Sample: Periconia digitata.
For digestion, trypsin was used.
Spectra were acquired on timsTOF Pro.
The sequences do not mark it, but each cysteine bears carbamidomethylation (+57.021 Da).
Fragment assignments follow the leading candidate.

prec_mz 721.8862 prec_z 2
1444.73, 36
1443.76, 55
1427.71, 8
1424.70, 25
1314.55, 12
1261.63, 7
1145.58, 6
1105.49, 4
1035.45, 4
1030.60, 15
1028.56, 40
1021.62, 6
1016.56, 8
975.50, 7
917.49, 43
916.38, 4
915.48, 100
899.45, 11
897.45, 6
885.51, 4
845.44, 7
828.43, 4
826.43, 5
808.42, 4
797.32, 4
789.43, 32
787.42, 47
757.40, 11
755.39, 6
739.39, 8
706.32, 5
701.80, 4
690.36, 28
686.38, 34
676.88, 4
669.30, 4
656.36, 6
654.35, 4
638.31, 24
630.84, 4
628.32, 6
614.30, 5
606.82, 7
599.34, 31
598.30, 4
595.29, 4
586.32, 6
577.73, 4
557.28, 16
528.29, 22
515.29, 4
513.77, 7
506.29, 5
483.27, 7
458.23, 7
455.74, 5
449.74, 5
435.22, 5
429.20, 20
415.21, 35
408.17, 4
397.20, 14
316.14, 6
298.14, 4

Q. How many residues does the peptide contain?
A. Peptide length = 13 residues.

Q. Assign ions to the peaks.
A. 298.14: b3-18 | 316.14: b3 | 397.20: b4-18 | 415.21: b4 | 449.74: y8-17^2 | 528.29: b5 | 599.34: y5 | 656.36: b6 | 686.38: y6 | 739.39: b7-18 | 757.40: b7 | 787.42: y7 | 826.43: b8-18 | 915.48: y8 | 1028.56: y9

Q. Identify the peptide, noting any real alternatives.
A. VDTVIQTSPIDVR (99%)

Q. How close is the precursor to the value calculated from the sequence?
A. Calculated m/z: 721.8961; error: -13.7 ppm.

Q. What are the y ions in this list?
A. y5, y6, y7, y8 and y9.

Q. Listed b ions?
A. b3, b4, b5, b6 and b7.